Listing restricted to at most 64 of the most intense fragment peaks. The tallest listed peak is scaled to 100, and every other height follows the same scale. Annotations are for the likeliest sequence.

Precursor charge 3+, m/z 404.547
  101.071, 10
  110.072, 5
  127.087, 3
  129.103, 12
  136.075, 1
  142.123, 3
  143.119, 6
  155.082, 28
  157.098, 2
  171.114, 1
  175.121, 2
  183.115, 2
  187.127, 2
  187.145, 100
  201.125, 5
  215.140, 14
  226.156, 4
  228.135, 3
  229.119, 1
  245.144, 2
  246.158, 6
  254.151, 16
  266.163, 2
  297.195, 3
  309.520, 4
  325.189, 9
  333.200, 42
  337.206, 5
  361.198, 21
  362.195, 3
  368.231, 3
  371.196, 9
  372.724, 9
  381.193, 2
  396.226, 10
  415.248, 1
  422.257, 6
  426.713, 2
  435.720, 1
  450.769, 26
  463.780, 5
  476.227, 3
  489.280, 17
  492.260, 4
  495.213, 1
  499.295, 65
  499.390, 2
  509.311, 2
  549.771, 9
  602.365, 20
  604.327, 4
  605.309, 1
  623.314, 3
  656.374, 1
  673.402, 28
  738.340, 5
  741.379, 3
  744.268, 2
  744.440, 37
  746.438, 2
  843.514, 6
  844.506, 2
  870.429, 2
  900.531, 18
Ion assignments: y1 175.121; y2 361.198; y3 476.227; y4 604.327; y5 741.379; y5²⁺ 371.196; y6 870.429; y6²⁺ 435.720; y7²⁺ 492.260; y8²⁺ 549.771; b2 229.119; y5-H2O²⁺ 362.195; y6-H2O²⁺ 426.713; a2 201.125; imm H 110.072
Candidate sequences:
1) LDLEHKDWR	highly likely
Molecular formula: C54H82N16O16 | Calculated monoisotopic mass: 1210.6095 Da | Explained intensity: 12% | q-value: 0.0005 | From protein: Glyceraldehyde-3-phosphate dehydrogenase (DEACI_2591, A0A8S0X5T8) | Taxon: Acididesulfobacillus acetoxydans | Neutral mass: 1210.619 Da | Peptide ends: one end was not made by the enzyme | Residues whose order the peaks leave open: none

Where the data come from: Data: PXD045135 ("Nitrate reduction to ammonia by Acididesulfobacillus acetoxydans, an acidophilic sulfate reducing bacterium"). Organism: Acididesulfobacillus acetoxydans. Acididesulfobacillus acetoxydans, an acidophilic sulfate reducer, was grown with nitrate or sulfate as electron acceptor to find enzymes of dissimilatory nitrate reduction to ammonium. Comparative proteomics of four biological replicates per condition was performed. Recorded for this sample: strain: DSM 29876; material: cells; medium: anoxic basal medium with glycerol and yeast extract; time: mid-exponential phase; treatment: sulfate as electron acceptor (20 mM sulfate). Digestion enzyme: trypsin. MS/MS on Orbitrap Exploris 480, fragmentation by HCD.